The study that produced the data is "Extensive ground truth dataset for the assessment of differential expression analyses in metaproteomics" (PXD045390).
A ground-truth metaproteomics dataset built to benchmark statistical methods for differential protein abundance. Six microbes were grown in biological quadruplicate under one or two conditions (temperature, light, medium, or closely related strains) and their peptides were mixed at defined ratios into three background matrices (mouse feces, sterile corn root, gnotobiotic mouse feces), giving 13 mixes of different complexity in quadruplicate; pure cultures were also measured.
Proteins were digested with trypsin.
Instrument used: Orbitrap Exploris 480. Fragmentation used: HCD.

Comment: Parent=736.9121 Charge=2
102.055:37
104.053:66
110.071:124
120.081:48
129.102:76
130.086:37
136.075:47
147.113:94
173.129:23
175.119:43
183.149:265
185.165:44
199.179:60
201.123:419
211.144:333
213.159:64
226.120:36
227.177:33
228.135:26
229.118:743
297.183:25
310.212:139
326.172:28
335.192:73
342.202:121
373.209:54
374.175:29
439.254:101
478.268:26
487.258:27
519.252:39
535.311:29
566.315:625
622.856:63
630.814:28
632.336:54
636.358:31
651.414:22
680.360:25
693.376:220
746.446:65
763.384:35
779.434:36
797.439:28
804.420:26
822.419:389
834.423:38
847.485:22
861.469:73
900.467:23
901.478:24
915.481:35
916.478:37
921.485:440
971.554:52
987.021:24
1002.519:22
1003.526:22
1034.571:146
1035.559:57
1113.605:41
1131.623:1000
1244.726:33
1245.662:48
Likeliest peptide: DLLPLVEGTTVSTK
Match confidence: very high, 99%
Formula: C65H113N15O23
Calculated mass: 1471.8134 Da
Explained intensity: 79%
Bond coverage: 10 of 13
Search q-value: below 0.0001
Measured neutral mass: 1471.810 Da
Order not fixed by the main ion series: D1-L2, T10-V11, S12-T13
Explained peaks: y11 = 1131.623; b2 = 229.118; y11^2 = 566.315; y9 = 921.485; a2 = 201.123; y8 = 822.419; internal LP = 211.144; internal LP-CO = 183.149; y7 = 693.376; y10 = 1034.571; internal PLV = 310.212; b3 = 342.202; b4 = 439.254; y1 = 147.113; y1-H2O = 129.102; y3 = 335.192; internal LV = 213.159; y12^2 = 622.856; internal LL-CO = 199.179; internal LV-CO = 185.165; y11-H2O = 1113.605; imm(E) = 102.055; y1-NH3 = 130.086; internal LL = 227.177; y6 = 636.358; y5 = 535.311